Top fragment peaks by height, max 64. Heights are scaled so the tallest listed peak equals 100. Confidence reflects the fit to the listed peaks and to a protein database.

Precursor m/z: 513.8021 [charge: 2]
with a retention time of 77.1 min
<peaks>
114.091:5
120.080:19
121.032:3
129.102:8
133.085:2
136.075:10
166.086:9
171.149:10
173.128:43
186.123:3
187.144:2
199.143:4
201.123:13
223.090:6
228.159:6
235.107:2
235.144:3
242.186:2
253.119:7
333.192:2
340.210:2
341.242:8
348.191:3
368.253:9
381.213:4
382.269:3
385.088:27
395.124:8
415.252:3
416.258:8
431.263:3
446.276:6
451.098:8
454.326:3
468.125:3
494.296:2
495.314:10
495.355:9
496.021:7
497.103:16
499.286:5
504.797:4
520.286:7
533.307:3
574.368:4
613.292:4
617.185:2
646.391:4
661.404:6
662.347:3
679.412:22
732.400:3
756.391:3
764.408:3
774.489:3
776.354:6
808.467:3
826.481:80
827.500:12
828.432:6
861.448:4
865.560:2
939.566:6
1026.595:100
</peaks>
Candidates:
* SLFGKIKSF [99%]
PTMs: none | Precursor error: -1.3 ppm | Intensity explained: 58% | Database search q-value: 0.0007 | Source protein: Endosome/lysosome-associated apoptosis and autophagy regulator 1 (ELAPOR1, Q6UXG2) | Location: 980-988 | Organism: Homo sapiens | Neutral mass: 1025.590 Da | Order taken from the database: G4-K5
Labelled peaks: 166.09 = y1, 253.12 = y2, 381.21 = y3, 494.30 = y4, 679.41 = y6, 340.21 = y6^2, 826.48 = y7, 939.57 = y8, 201.12 = b2, 348.19 = b3, 533.31 = b5, 646.39 = b6, 774.49 = b7, 431.26 = b8^2, 235.11 = y2-H2O, 661.40 = y6-H2O, 808.47 = y7-H2O, 173.13 = a2, 504.80 = precursor-H2O^2, 1026.60 = precursor, 333.19 = internal FGK, 446.28 = internal LFGK, 120.08 = imm F

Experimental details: The biological material was derived from Homo sapiens. Sample details: strain: CAMA-1; material: cell line; health: breast adenocarcinoma (HR+); treatment: abemaciclib. The peptides under study were measured in the absence of a protease digestion step. Acquisition instrument: LTQ FT.